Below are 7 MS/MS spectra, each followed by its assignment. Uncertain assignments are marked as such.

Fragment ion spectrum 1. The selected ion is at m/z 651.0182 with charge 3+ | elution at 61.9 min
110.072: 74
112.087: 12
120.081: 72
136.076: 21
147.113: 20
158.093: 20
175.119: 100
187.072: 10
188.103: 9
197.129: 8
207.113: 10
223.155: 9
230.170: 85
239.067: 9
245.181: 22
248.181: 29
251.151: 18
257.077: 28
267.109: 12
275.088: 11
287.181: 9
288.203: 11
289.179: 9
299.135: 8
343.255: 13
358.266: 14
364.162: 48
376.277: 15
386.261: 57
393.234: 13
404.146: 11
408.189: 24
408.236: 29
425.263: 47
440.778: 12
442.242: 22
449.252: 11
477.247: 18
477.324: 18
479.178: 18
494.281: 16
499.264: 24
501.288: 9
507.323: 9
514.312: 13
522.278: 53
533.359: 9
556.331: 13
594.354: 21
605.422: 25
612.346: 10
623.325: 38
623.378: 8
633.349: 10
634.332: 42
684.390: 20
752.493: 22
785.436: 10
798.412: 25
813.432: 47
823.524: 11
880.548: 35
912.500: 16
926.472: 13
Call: [TMT6plex]-GVP[Oxidation]GQEVIQGEIGPP[Oxidation]GR (70%)
Labelled peaks:
112.087,imm(R-17)
158.093,y1-17
175.119,y1
230.170,whole tag
299.135,internal P[Oxidation]GQ
358.266,a2
386.261,b2
442.242,y4
499.264,y5
556.331,b4
612.346,y6
634.332,y12(2+)
684.390,b5
785.436,a6
798.412,y8
813.432,b6
912.500,b7
926.472,y9

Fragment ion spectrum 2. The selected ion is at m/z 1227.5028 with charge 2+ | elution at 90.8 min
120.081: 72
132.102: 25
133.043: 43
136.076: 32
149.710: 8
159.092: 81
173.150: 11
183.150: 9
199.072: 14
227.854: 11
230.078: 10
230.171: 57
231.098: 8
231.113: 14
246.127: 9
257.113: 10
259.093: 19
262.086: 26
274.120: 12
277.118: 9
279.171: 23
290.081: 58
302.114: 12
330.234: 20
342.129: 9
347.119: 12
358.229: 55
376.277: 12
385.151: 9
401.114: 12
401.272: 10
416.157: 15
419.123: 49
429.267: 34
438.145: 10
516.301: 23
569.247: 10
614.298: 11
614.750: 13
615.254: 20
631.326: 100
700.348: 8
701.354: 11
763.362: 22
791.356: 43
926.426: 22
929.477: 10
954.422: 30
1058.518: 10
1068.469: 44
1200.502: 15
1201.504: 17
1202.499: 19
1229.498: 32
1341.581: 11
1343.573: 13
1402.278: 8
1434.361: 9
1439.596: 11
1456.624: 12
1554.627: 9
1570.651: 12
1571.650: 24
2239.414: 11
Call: [TMT6plex]-QASDC[Carbamidomethyl]YNC[Carbamidomethyl]LN[Deamidated]DWC[Carbamidomethyl]EEFL (85%)
Precursor mass error: +4.0 ppm | Cleavages seen: 11 of 16 | From protein: Barrier-to-autointegration factor (baf, Q9VLU0) | Residues: 74-90
Labelled peaks:
120.081,imm(F)
132.102,y1
133.043,imm(C(cam))
136.076,imm(Y)
159.092,imm(W)
230.171,whole tag
231.098,internal EE-28
246.127,internal C[Carbamidomethyl]L-28
259.093,internal EE
262.086,internal C[Carbamidomethyl]E-28
274.120,internal C[Carbamidomethyl]L
277.118,internal EF
279.171,y2
290.081,internal C[Carbamidomethyl]E
302.114,internal DW
330.234,a1
347.119,internal WC[Carbamidomethyl]
358.229,b1
401.114,internal C[Carbamidomethyl]EE-18
401.272,a2
419.123,internal C[Carbamidomethyl]EE
429.267,b2
438.145,internal C[Carbamidomethyl]YN
516.301,b3
614.298,b4-17
631.326,b4
763.362,a5
791.356,b5
926.426,a6
954.422,b6
1068.469,b7
1341.581,b9
1439.596,b10-17
1571.650,b11

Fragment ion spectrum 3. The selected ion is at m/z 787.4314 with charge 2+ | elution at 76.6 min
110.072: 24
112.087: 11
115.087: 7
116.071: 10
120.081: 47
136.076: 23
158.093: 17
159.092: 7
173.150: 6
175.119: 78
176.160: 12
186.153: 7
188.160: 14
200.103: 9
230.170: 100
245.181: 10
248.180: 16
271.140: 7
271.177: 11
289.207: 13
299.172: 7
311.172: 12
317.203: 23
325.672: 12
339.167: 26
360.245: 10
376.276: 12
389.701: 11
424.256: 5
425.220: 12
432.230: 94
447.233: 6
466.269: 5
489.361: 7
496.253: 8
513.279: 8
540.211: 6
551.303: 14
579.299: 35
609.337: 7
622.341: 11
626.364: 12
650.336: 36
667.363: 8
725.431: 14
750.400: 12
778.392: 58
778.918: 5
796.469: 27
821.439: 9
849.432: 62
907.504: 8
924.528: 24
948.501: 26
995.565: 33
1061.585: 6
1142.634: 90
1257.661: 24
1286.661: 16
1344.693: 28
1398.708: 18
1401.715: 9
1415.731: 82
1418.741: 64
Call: [TMT6plex]-SDFAQAVID[Dehydrated]AGLR (85%)
Precursor mass error: +1.2 ppm | Cleavages seen: 10 of 12 | From protein: Pyruvate carboxylase (Pcb, Q0E9E2) | Residues: 127-139
Labelled peaks:
112.087,imm(R-17)
120.081,imm(F)
158.093,y1-17
175.119,y1
200.103,internal AQ
230.170,whole tag
271.140,internal AQA
271.177,y2-17
289.207,a1
299.172,internal QAV
317.203,b1
339.167,internal ID[Dehydrated]AG
432.230,b2
496.253,y5-17
513.279,y5
551.303,a3
579.299,b3
609.337,y6-17
622.341,a4
626.364,y6
650.336,b4
725.431,y7
750.400,a5
778.392,b5
778.918,parent-17(2+)
796.469,y8
821.439,a6
849.432,b6
907.504,y9-17
924.528,y9
948.501,b7
995.565,y10
1061.585,b8
1142.634,y11
1257.661,y12
1286.661,b11

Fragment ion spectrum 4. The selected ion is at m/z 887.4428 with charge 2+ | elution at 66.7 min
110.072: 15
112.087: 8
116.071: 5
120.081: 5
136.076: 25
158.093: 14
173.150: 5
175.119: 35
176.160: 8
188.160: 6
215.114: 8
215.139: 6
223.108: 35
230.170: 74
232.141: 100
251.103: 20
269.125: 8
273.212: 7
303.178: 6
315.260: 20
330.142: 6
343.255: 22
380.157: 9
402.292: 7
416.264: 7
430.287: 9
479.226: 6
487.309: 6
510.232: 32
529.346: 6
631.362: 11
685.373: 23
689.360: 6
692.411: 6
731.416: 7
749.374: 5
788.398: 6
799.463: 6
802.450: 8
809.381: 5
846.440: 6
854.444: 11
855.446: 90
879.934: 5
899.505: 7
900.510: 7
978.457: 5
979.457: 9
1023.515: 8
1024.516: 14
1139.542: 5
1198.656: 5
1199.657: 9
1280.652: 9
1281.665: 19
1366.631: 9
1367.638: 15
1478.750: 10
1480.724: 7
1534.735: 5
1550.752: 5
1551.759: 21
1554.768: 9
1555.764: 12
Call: [TMT6plex]-LSGM[Oxidation]DITLADYDGR selected as M+2 (99%)
Cleavages seen: 8 of 13
Labelled peaks:
112.087,imm(R-17)
136.076,imm(Y)
158.093,y1-17
175.119,y1
215.114,y2-17
230.170,whole tag
232.141,y2
315.260,a1
330.142,y3-17
343.255,b1
402.292,a2
430.287,b2
487.309,b3
510.232,y4
685.373,b5-64
749.374,b5
809.381,y7
854.444,parent-64(2+)
899.505,b7-64
900.510,b7-64 M+1
1023.515,y9
1024.516,y9 M+1
1198.656,b10-64
1199.657,b10-64 M+1

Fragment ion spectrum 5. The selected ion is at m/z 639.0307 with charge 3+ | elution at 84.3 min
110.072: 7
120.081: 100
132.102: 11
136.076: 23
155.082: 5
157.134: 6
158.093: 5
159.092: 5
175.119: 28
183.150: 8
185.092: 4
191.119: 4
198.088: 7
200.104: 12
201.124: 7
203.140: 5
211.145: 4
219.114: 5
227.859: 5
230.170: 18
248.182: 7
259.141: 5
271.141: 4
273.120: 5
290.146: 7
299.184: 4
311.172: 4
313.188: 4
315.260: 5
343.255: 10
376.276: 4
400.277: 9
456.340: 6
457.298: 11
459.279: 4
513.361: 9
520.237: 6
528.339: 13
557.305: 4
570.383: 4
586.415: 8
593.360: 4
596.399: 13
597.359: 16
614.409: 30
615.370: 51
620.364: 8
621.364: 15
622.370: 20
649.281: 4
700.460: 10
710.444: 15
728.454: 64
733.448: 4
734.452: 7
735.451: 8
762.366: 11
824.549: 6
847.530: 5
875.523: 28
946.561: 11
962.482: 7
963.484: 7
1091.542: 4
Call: [TMT6plex]-ILGTPIQSIIETEDR selected as M+1 (99%)
Cleavages seen: 11 of 14 | From protein: Multifunctional protein r (r, P05990) | Residues: 511-525
Labelled peaks:
158.093,y1-17
175.119,y1
230.170,whole tag
273.120,y2-17
290.146,y2
315.260,a1
343.255,b1
456.340,b2
513.361,b3
520.237,y4
586.415,a4
596.399,b4-18
614.409,b4
649.281,y5
762.366,y6
824.549,b6
962.482,y8
963.484,y8 M+1

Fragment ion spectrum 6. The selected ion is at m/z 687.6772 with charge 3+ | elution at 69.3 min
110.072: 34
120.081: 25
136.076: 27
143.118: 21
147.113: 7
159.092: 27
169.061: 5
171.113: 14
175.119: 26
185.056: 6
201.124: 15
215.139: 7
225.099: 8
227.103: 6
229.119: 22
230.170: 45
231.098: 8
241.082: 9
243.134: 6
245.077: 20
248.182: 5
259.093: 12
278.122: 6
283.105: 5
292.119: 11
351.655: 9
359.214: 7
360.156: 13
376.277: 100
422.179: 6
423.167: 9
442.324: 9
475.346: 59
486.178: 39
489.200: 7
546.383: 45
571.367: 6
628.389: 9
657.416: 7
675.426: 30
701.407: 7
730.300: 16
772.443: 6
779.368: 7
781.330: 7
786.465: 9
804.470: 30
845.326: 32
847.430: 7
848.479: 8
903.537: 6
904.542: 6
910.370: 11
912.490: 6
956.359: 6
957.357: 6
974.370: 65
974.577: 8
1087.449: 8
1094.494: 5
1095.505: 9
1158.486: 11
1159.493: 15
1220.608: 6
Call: HSM[Oxidation]NPFDEIAVEEAVK[TMT6plex] (95%)
Precursor mass error: +0.5 ppm | Cleavages seen: 13 of 15 | From protein: Electron transfer flavoprotein subunit beta (Etfb, Q8MR58) | Residues: 35-50
Labelled peaks:
110.072,imm(H)
120.081,imm(F)
143.118,internal AV-28
171.113,internal AV
201.124,internal VE-28
215.139,internal EI-28
225.099,b2
229.119,internal VE
230.170,whole tag
231.098,internal EE-28
241.082,internal EE-18
243.134,internal EI
245.077,internal DE
259.093,internal EE
292.119,b5(2+)
360.156,internal PFD
376.277,y1
422.179,b4-64
423.167,b7(2+)
475.346,y2
486.178,b4
489.200,internal PFDE
546.383,y3
657.416,y4-18
675.426,y4
730.300,b6
781.330,b7-64
786.465,y5-18
804.470,y5
845.326,b7
903.537,y6
904.542,y6 M+1
910.370,b8-64
956.359,b8-18
957.357,b8-18 M+1
974.370,b8
974.577,y7
1087.449,b9
1094.494,b10-64
1158.486,b10
1159.493,b10 M+1

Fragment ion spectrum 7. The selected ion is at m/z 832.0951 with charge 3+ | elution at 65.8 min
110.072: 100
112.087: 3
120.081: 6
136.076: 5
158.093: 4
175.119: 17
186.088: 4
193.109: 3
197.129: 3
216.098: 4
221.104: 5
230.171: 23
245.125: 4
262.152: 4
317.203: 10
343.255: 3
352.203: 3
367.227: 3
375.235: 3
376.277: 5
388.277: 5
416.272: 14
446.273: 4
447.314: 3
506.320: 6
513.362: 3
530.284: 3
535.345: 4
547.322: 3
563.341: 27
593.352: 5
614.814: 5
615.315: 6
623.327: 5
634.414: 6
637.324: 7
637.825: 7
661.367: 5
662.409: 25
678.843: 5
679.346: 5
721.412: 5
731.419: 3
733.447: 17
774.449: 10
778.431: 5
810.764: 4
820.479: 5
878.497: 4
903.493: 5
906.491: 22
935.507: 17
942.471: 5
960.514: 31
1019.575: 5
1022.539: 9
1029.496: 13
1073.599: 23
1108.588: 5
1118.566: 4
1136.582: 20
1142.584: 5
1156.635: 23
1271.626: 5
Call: [TMT6plex]-SVFVASDSNHM[Oxidation]IGELNTALSR selected as M+1 (95%)
Cleavages seen: 20 of 20 | From protein: GDP-fucose protein O-fucosyltransferase 1 (O-fut1, Q9V6X7) | Residues: 313-333
Labelled peaks:
110.072,imm(H)
112.087,imm(R-17)
120.081,imm(F)
158.093,y1-17
175.119,y1
216.098,internal NT
230.171,whole tag
245.125,y2-17
262.152,y2
317.203,b1
375.235,y3
388.277,a2
416.272,b2
446.273,y4
535.345,a3
547.322,y5
563.341,b3
634.414,a4
637.324,b10(2+)
637.825,b10(2+) M+1
661.367,y6
662.409,b4
679.346,y12(2+)
733.447,b5
774.449,y7
820.479,b6
903.493,y8
935.507,b7
960.514,y9
1022.539,b8
1073.599,y10
1108.588,a9
1118.566,b9-18
1136.582,b9
1156.635,y11-64

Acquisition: Species sampled: Drosophila melanogaster. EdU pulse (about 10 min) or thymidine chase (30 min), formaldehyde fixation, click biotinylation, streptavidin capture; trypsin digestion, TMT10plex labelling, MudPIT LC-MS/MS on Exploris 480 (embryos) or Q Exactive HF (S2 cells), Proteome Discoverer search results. The sample: extract: iPOND streptavidin pull-down of EdU-labelled nascent chromatin; multiplexed conditions: EdU pulse and thymidine chase replicates. Proteins were subjected to digestion with trypsin. Ion dissociation was performed by HCD.